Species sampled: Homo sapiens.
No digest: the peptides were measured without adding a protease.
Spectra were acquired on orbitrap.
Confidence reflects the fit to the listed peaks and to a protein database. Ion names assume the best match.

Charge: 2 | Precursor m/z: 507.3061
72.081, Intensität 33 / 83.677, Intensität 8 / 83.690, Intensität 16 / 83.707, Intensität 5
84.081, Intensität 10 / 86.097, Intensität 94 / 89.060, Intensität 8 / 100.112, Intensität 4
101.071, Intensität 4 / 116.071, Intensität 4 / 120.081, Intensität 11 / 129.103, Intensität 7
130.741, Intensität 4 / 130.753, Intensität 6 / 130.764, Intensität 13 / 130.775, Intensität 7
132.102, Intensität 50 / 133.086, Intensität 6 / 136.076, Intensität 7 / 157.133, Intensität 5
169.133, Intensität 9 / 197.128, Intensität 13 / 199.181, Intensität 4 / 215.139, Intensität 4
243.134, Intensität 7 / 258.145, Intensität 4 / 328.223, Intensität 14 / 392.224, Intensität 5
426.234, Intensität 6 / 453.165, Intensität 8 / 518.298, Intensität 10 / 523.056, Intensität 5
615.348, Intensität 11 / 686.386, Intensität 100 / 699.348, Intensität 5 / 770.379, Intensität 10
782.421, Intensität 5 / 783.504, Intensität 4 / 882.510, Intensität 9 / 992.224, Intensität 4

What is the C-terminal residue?
Leucine or isoleucine, L/I.

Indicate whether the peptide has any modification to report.
No modification to report.

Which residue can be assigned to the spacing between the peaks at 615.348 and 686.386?
Here the gap is 71.038, a match for alanine (A) with its residue mass of 71.037.

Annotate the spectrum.
y1 +L 132.102
y3 +PV 328.223
b2 +KE 258.145
b4 +LF 518.298
b5 +P 615.348
b6 +A 686.386
b7++ +P 392.224
b8 +V 882.510
internal PV-CO 169.133
internal PV 197.128
internal EL-CO 215.139
internal EL 243.134
immonium V 72.081
immonium K-NH3 84.081
immonium L/I 86.097
immonium F 120.081

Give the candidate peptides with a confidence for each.
KELFPAPVL (99%)

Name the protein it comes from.
High affinity immunoglobulin gamma Fc receptor I (FCGR1A, P12314), residues 186 to 194.

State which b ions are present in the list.
b2, b4, b5, b6, b7 and b8.

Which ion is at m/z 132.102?
At m/z 132.102 the ion is y1, which denotes the last residue (L), charge 1+.

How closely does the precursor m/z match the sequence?
Taking 507.3051 as the calculated m/z, the error equals +1.9 ppm.